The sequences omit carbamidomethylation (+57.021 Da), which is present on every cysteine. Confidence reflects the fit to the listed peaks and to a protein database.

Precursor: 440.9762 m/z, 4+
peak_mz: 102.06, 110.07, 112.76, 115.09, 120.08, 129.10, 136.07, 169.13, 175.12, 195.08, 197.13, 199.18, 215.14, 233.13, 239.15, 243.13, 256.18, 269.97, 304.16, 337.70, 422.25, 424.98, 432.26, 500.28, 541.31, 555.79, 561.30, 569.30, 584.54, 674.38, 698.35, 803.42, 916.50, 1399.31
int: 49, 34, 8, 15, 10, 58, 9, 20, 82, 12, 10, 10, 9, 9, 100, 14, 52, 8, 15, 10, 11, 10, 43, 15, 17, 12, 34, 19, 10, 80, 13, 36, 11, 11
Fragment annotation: y1 175.12, y2 304.16, y3 432.26, y4 561.30, y5 674.38, y5^2+ 337.70, y6 803.42, y7 916.50, b2 256.18, b5 569.30, b6 698.35, b2-17 239.15, b2-17^2+ 120.08, b4-18 422.25, a5 541.31, p-64^4+ 424.98, internal-LE-28 215.14, internal-LE 243.13, imm E 102.06
Match: VRPSEEM(ox)LELEKER [very strong]
Modified residues: oxidation on M7
Formula: C73H125N21O27S
Mass error: -1.0 ppm
Bond coverage: 10 of 13
Species: Homo sapiens

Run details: Organism(s): Homo sapiens. Recorded for this sample: strain: primary human umbilical vein endothelial cells (HUVEC); material: cells; extract: nuclear protein fraction; treatment: untreated control; method: Q Exactive, data-dependent label-free. Proteins were subjected to digestion with trypsin. Fragmentation was done with HCD.